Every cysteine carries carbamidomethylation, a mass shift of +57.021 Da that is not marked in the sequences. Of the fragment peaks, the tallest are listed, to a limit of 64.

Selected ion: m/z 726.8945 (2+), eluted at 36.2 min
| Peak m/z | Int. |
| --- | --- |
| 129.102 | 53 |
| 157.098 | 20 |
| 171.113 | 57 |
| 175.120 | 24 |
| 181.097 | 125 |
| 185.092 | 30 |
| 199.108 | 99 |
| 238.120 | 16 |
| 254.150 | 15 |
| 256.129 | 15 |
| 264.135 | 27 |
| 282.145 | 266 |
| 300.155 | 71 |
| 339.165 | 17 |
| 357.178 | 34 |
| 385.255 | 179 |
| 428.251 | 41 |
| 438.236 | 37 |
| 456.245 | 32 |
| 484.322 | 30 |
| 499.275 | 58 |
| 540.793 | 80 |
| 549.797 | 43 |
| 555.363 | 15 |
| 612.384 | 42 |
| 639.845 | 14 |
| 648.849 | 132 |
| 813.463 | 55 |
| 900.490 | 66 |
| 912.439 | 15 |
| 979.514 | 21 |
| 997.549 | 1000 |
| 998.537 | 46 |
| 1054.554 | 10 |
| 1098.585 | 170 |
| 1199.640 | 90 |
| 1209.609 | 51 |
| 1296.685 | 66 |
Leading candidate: GVPTTPSSNGAVPLR
Match probability: 99%
Molecular formula: C62H105N19O21 | Theoretical neutral mass: 1451.7732 Da | Intensity explained: 92% | Bond coverage: 11 of 14 | Source protein: tyrosinase (SMACR_01459, A0A8S8ZTB1) | Location: 84-98 | Taxon: Sordaria macrospora | Residues whose order the peaks leave open: G1-V2, S8-N9, P13-L14
Matched peaks: 997.549 (y10); 282.145 (PTT-H2O internal); 385.255 (y3); 1098.585 (y11); 648.849 (y13²⁺); 181.097 (PT-H2O internal); 199.108 (PT internal); 1199.640 (y12); 540.793 (y11-H2O²⁺); 300.155 (PTT internal); 1296.685 (y13); 900.490 (y9); 499.275 (y10²⁺); 171.113 (AV internal); 813.463 (y8); 129.102 (a2); 549.797 (y11²⁺); 612.384 (y6); 428.251 (a5); 438.236 (b5-H2O); 456.245 (b5); 484.322 (y4); 185.092 (PS internal); 175.120 (y1); 157.098 (b2); 254.150 (b3); 555.363 (y5); 639.845 (y13-H2O²⁺)

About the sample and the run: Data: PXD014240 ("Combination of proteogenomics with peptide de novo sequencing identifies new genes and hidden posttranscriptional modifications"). Sample species: Sordaria macrospora. Sample details: strain: R19027 (wild type); genotype: wild type; genome: PRJNA391581; material: mycelium; time: 7 days; medium: BMM liquid medium; method: trypsin digestion, pH 8. Proteolytic enzyme: trypsin.